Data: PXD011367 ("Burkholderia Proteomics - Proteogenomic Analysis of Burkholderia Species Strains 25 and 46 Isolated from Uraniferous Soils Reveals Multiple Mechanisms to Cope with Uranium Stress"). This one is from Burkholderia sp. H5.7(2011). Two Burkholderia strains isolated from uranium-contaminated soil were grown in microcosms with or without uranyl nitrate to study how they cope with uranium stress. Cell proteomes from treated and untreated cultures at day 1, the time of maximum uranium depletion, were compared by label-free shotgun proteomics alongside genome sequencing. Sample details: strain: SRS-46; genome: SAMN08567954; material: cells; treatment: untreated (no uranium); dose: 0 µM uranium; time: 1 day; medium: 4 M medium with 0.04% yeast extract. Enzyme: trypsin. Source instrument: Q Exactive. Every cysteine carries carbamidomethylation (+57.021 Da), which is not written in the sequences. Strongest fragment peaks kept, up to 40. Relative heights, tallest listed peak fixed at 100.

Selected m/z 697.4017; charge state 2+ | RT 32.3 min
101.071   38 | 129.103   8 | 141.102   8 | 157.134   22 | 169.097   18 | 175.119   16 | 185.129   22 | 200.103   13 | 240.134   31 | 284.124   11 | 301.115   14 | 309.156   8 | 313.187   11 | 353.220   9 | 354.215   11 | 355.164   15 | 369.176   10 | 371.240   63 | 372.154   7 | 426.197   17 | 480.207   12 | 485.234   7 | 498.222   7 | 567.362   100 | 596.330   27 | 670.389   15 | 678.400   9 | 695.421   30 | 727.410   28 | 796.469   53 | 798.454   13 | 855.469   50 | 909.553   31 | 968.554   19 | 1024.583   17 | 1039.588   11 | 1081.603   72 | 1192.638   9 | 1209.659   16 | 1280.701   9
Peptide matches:
1) IAQGDLTQPVPVR (high)
Molecular formula: C61H104N18O19; Monoisotopic mass: 1392.7725 Da; Precursor error: +11.7 ppm; Share of listed intensity explained: 67%; Residues the ladder does not order: P9-V10, P11-V12
Ion assignments: 101.071: Imm-Q | 157.134: a2 | 175.119: y1 | 185.129: b2 | 200.103: int AQ | 301.115: int QGD | 313.187: b3 | 354.215: y3-NH3 | 371.240: y3 | 372.154: int AQGD | 485.234: b5 | 567.362: y5 | 596.330: y11-H2O++ | 678.400: y6-NH3 | 695.421: y6 | 796.469: y7 | 909.553: y8 | 1024.583: y9 | 1081.603: y10 | 1192.638: y11-NH3 | 1209.659: y11 | 1280.701: y12